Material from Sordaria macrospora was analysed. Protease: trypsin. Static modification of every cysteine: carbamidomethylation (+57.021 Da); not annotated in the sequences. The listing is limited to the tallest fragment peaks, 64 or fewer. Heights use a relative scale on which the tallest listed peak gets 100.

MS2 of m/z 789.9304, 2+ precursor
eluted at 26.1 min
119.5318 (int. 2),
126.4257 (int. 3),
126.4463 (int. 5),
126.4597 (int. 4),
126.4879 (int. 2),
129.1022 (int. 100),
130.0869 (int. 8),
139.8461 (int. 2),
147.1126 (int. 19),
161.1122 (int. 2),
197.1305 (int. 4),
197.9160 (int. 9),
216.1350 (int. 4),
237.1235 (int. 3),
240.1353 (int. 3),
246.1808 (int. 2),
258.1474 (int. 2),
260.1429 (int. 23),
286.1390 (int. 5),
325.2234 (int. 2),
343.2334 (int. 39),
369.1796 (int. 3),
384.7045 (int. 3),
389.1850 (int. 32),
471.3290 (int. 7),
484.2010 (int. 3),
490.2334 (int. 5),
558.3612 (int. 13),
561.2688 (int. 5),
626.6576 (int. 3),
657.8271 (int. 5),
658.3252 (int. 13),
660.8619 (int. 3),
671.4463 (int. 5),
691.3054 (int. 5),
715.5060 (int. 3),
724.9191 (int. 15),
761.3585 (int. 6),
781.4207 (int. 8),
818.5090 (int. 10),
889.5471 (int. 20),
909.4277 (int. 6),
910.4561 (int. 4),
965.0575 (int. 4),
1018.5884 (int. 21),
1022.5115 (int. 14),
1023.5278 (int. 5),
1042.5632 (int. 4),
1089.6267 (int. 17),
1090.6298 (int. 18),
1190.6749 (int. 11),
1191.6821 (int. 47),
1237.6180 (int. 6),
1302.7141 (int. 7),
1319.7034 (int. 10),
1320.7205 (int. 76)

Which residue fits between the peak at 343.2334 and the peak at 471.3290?
The residue matching the gap of 128.0956 is lysine (K), residue mass 128.0950.

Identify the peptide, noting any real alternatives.
MKETAEAFLSKPVK [0.99]

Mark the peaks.
129.1022 y_1-18
130.0869 y_1-17
147.1126 y_1
216.1350 internal SK
246.1808 y_2
260.1429 b_2
325.2234 y_3-18
343.2334 y_3
389.1850 b_3
471.3290 y_4
490.2334 b_4
558.3612 y_5
561.2688 b_5
671.4463 y_6
761.3585 b_7
781.4207 prec-17^2
818.5090 y_7
889.5471 y_8
1018.5884 y_9
1089.6267 y_10
1090.6298 y_10 13C
1190.6749 y_11
1319.7034 y_12

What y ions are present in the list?
y1, y2, y3, y4, y5, y6, y7, y8, y9, y10, y11 and y12.

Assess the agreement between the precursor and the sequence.
With a calculated m/z of 789.9316, the error comes to -1.6 ppm.

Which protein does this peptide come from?
Iron-sulfur cluster biogenesis chaperone, mitochondrial (SMACR_03781, A0A8S8ZHR6), residues 166 to 179.